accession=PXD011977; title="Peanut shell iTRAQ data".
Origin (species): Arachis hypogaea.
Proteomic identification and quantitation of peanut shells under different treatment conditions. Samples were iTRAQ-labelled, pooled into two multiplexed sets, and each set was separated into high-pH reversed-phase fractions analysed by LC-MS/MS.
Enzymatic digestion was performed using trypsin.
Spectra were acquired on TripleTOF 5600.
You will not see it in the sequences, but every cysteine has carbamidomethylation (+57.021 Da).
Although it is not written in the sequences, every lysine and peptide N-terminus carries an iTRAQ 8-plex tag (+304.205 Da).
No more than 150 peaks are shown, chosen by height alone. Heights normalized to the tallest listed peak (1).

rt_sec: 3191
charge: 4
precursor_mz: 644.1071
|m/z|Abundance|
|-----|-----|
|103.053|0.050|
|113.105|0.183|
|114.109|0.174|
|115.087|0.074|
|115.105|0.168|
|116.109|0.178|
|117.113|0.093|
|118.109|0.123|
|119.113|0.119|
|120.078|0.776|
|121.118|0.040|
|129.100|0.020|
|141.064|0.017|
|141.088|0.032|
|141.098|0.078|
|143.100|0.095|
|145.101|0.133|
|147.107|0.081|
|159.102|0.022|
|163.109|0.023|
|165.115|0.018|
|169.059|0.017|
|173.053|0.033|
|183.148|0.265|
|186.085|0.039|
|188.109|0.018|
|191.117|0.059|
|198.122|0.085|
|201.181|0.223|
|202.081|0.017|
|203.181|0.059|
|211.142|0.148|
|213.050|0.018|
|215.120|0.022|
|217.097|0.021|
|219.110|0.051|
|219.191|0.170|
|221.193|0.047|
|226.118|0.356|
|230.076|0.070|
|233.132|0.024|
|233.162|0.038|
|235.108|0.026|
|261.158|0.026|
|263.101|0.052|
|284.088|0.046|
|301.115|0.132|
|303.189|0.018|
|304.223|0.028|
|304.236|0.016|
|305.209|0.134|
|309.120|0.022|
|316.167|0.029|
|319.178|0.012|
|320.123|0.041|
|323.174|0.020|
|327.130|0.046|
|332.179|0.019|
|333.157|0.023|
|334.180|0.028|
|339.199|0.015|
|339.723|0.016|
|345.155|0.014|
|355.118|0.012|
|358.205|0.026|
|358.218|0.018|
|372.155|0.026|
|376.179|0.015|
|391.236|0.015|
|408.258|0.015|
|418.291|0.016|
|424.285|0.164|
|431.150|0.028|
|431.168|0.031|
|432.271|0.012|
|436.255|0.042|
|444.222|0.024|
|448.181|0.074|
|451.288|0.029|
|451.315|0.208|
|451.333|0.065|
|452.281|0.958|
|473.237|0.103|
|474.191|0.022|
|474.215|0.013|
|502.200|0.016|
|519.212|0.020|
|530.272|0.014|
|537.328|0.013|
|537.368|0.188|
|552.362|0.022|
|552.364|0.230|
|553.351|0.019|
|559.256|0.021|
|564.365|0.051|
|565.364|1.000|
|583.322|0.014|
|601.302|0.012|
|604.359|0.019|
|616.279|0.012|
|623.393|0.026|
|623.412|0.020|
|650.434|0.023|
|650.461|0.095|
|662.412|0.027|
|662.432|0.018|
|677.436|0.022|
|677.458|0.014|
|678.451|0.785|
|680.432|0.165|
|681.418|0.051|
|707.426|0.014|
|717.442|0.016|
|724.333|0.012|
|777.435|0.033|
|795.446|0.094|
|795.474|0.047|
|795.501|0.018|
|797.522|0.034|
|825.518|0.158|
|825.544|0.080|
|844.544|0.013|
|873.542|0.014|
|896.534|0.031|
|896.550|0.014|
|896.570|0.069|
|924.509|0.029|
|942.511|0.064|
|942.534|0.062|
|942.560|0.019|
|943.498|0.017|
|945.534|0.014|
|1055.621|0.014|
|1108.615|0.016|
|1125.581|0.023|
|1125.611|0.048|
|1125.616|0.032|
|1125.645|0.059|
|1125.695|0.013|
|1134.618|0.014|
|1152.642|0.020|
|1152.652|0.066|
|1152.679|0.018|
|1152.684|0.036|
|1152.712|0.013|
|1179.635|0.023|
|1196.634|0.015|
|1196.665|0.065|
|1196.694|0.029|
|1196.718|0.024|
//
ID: FLIFANDAPQPLFDGATK
Match probability: 99%
Modifications: only the fixed ones
Formula: C107[13C]14H185N27[15N]2O32
Monoisotopic mass: 2572.4151 Da
Error: -6.1 ppm
Matched intensity: 63%
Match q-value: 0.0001
Neutral mass: 2572.399 Da
Order not shown by the fragments: N6-D7, P9-Q10
Marked peaks: 565.364 = b2, 452.281 = b1, 678.451 = b3, 226.118 = internal-PQ, 183.148 = internal-PL-28, 552.364 = y2, 451.315 = y1, 537.368 = a2, 113.105 = reporter, 116.109 = reporter, 114.109 = reporter, 115.105 = reporter, 680.432 = y4, 424.285 = a1, 825.518 = b4, 211.142 = internal-PL, 301.115 = internal-AND, 118.109 = reporter, 119.113 = reporter, 473.237 = internal-PLFD, 650.461 = a3, 795.446 = y5, 117.113 = reporter, 198.122 = internal-PQ-28, 448.181 = internal-FAND, 230.076 = internal-ND, 896.570 = b5, 1152.652 = y8, 1196.665 = b8, 942.511 = y6, 263.101 = internal-FD, 436.255 = internal-PQPL, 320.123 = internal-FDG, 121.118 = reporter, 797.522 = a4, 777.435 = y5-18, 1125.616 = b7, 924.509 = y6-18, 662.412 = y4-18, 235.108 = internal-FD-28, 261.158 = internal-IF, 333.157 = internal-FAN, 1179.635 = b8-17, 623.412 = y3, 323.174 = internal-PQP, 202.081 = internal-ND-28, 1108.615 = b7-17, 1055.621 = y7, 583.322 = internal-PQPLF